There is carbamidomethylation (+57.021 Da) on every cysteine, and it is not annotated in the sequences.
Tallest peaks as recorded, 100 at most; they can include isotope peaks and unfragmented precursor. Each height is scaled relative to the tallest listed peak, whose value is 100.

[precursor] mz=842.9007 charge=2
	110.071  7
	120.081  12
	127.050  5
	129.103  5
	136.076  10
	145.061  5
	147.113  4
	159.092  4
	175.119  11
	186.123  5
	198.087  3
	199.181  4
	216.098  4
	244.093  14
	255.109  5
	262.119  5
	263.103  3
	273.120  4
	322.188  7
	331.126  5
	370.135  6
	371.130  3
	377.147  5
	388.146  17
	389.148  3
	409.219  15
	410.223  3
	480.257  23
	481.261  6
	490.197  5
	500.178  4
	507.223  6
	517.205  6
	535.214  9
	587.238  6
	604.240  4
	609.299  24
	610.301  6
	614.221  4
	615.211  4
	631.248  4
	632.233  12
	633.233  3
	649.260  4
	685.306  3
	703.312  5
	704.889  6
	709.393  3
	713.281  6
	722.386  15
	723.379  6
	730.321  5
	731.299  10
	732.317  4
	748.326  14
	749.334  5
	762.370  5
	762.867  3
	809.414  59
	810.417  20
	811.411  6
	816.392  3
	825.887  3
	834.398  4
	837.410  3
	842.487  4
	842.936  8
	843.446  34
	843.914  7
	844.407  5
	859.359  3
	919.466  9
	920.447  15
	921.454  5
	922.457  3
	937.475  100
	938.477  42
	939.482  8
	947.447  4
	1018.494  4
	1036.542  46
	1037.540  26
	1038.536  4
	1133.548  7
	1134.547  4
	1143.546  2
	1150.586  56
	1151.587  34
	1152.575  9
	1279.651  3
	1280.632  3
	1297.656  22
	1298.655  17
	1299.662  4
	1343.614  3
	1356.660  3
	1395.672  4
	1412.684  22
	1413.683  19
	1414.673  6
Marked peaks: {"120.081": "imm(F)", "127.050": "b2-H2O", "145.061": "b2", "175.119": "y1", "198.087": "int. SQ-H2O", "216.098": "int. SQ", "244.093": "int. QD", "255.109": "b3-H2O", "262.119": "int. FN", "263.103": "int. DF", "273.120": "b3", "322.188": "y2", "331.126": "int. SQD", "370.135": "b4-H2O", "377.147": "int. DFN", "388.146": "b4", "389.148": "b4 isotope", "409.219": "y3", "410.223": "y3 isotope", "480.257": "y4", "481.261": "y4 isotope", "507.223": "a5", "517.205": "b5-H2O", "535.214": "b5", "609.299": "y5", "610.301": "y5 isotope", "631.248": "b6-H2O", "632.233": "b6-NH3", "633.233": "b6-NH3 isotope", "649.260": "b6", "722.386": "y6", "730.321": "b7-H2O", "731.299": "b7-NH3", "748.326": "b7", "749.334": "b7 isotope", "809.414": "y7", "810.417": "y7 isotope", "859.359": "b8-NH3", "919.466": "y8-H2O", "920.447": "y8-NH3", "921.454": "y8-NH3 isotope", "922.457": "y8-NH3 2nd isotope", "937.475": "y8", "938.477": "y8 isotope", "939.482": "y8 2nd isotope", "1036.542": "y9", "1037.540": "y9 isotope", "1038.536": "y9 2nd isotope", "1150.586": "y10", "1151.587": "y10 isotope", "1279.651": "y11-H2O", "1280.632": "y11-NH3", "1297.656": "y11", "1298.655": "y11 isotope", "1299.662": "y11 2nd isotope", "1412.684": "y12", "1413.683": "y12 isotope"}
Interpretation: GSQDFNVQSLEASFR - firm
Mods: none; Formula: C72H109N21O26; Calculated monoisotopic mass: 1683.7853 Da; Explained intensity: 78%; Observed mass: 1683.787 Da; Residues whose order the peaks leave open: G1-S2

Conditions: Organism: Scophthalmus maximus. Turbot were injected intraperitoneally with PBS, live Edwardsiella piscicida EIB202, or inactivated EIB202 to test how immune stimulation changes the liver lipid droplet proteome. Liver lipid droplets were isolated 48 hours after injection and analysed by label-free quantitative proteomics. Sample conditions: material: liver lipid droplets; time: 48 hours post-injection; treatment: PBS injection (control). Proteolytic enzyme: trypsin. The instrument in this experiment was Q Exactive HF; ions were fragmented by HCD.